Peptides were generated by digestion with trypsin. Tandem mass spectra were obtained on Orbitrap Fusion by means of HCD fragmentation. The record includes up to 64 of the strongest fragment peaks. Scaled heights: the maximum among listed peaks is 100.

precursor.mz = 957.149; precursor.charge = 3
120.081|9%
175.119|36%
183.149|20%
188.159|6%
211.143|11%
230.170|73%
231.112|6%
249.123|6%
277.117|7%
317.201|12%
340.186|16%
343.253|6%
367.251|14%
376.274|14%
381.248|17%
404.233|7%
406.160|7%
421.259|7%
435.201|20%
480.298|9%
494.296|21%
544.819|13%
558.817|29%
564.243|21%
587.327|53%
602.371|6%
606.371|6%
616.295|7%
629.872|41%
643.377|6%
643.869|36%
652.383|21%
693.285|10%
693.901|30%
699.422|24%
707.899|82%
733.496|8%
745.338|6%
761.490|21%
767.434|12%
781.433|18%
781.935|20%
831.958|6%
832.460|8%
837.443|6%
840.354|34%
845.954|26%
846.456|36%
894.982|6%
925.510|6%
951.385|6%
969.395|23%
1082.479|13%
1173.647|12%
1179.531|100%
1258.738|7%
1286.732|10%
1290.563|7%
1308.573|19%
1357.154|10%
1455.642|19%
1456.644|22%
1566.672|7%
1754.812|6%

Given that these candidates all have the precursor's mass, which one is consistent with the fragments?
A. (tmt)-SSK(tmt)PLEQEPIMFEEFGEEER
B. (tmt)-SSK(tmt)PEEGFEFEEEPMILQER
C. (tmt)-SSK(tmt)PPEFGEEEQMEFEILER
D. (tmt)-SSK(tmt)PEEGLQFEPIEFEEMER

Best fit: D
Matching b and y ions: 5 for A, 9 for B, 5 for C and 23 for D.

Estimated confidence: very strong, 99%
Assigned peaks: 120.081 immonium F, 175.119 y1, 183.149 internal PI-CO, 211.143 internal PI, 230.170 whole tag, 249.123 internal FE-CO, 277.117 internal FE, 317.201 b1, 340.186 internal EPI, 381.248 b3++, 404.233 b2, 406.160 internal EFE, 421.259 b4-NH3++, 435.201 y3, 494.296 b5++, 558.817 b6++, 564.243 y4, 587.327 b7++, 616.295 internal PIEFE, 643.869 b8++, 693.285 y5, 707.899 b9++, 733.496 a3, 745.338 internal PIEFEE, 761.490 b3, 781.433 b10++, 781.935 b10++ iso1, 837.443 b11-NH3++, 840.354 y6, 845.954 b11++, 846.456 b11++ iso1, 951.385 y7-H2O, 969.395 y7, 1082.479 y8, 1173.647 b7, 1179.531 y9, 1258.738 a8, 1286.732 b8, 1290.563 y10-H2O, 1308.573 y10, 1455.642 y11, 1456.644 y11 iso1, 1566.672 y12-NH3